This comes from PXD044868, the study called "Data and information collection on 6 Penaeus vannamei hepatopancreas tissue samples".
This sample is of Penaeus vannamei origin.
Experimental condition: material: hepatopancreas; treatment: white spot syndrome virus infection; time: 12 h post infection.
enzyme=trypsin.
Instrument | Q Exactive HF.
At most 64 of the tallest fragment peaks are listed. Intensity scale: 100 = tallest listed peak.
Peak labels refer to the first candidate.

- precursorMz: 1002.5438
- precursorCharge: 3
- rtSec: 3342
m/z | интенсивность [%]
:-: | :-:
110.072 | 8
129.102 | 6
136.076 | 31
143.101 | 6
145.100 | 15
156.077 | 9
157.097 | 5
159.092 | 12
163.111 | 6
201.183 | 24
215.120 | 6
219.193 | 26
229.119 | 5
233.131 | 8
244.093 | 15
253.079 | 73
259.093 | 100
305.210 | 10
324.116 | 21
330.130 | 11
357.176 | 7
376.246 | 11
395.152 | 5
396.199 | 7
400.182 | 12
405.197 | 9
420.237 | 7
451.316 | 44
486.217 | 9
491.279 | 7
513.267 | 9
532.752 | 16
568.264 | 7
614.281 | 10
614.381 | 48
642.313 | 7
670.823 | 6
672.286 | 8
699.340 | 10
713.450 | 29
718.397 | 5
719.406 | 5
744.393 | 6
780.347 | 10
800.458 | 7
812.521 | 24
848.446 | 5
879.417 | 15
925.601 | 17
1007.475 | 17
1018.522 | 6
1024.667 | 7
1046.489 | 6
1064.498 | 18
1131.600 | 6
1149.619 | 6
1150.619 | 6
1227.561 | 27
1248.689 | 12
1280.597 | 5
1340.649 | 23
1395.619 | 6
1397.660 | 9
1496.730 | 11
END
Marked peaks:
451.316,y1 +K[+304.2054]
614.381,y2 +Y
713.450,y3 +V
812.521,y4 +V
925.601,y5 +L
1024.667,y6 +V
376.246,b1 +[+304.2054]-A
491.279,b2 +D
780.347,b4 +C[+57.0215]E
879.417,b5 +V
1007.475,b6 +Q
1064.498,b7 +G
1227.561,b8 +Y
1340.649,b9 +I
1397.660,b10 +G
1496.730,b11 +V
1046.489,b7-H2O
357.176,int(EVQ)
400.182,int(GVQD)
486.217,int(QDLE)
136.076,Imm-Y
305.210,tag ion
What it could be: {"[+304.2054]-ADC[+57.0215]EVQGYIGVQDLEVLVVYK[+304.2054]": "99%"}
Molecular formula: C121[13C]14H217N31[15N]2O41S | Calculated mass: 3004.6041 Da | Error: +1.8 ppm | Matched intensity: 42% | Bond coverage: 16 of 20 | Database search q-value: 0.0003 | Species: Penaeus vannamei | Order not fixed by the main ion series: C3-E4, Q12-E15